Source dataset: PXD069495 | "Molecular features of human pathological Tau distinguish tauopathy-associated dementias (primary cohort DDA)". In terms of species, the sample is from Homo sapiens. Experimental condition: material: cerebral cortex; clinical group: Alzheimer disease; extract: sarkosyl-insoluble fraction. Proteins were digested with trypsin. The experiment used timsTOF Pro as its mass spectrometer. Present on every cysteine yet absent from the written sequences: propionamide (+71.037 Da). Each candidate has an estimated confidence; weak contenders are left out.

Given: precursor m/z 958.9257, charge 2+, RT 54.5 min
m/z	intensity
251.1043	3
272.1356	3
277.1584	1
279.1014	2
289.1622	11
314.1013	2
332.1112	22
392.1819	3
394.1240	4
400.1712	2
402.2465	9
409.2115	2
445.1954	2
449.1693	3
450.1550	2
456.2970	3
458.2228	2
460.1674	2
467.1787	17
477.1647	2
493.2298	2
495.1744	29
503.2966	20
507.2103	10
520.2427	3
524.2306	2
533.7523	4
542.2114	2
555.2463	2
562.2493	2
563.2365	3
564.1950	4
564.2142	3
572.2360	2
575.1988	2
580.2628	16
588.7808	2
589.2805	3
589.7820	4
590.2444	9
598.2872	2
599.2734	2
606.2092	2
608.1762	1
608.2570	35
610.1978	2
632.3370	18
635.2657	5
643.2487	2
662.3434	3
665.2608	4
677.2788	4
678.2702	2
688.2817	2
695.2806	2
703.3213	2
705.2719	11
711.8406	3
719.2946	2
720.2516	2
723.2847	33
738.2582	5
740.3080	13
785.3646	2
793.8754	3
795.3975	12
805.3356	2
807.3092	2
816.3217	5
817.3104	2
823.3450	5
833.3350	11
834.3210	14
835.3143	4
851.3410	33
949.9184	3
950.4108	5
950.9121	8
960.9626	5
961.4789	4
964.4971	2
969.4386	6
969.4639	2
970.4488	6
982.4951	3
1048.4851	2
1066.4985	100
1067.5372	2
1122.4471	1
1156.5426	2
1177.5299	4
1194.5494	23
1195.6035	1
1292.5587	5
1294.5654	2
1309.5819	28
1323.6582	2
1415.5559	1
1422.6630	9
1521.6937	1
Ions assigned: y(8)+ 1066.50; b(5)+ 608.26; b(6)+ 723.28; b(7)+ 851.34; b(4)+ 495.17; y(10)+ 1309.58; y(9)+ 1194.55; b(3)+ 332.11; y(4)+ 503.30; y(5)+ 632.34; a(4)+ 467.18; a(5)+ 580.26; b(7)-NH3+ 834.32; y(6)+ 795.40; y(2)+ 289.16; b(7)-H2O+ 833.34; b(6)-H2O+ 705.27; internal DDYL 507.21; b(5)-H2O+ 590.24; y(3)+ 402.25; y(11)+ 1422.66; precursor-NH3++ M+1 950.91; y(7)+ M+1 970.45; y(7)+ 969.44; a(7)+ 823.35; precursor-NH3++ 950.41; y(10)-NH3+ 1292.56; internal DDY 394.12; y(9)-NH3+ 1177.53; y(8)++ 533.75; y(9)-NH3++ M+1 589.78; internal PCYET 665.26; y(11)++ 711.84; internal DYL 392.18; internal YLDQ 520.24; precursor-H2O++ 949.92; y(2)-NH3+ 272.14; internal PCYE 564.21; y(9)-NH3++ 589.28; y(9)-H2O++ 588.78; internal ETIN 458.22; y(8)-H2O+ 1048.49; b(4)-H2O+ 477.16; y(11)-NH3++ 703.32; b(3)-H2O+ 314.10; b(9)+ 1122.45
Ranked matches:
#1 TDDYLDQPCYETINR | 99%
Theoretical neutral mass: 1915.8258 Da
Precursor error: +5.8 ppm
Share of listed intensity explained: 80%
Bond coverage: 11 of 14
From protein: Rab GDP dissociation inhibitor beta (GDI2, P50395)
Position in protein: 194-208
Observed mass: 1915.837 Da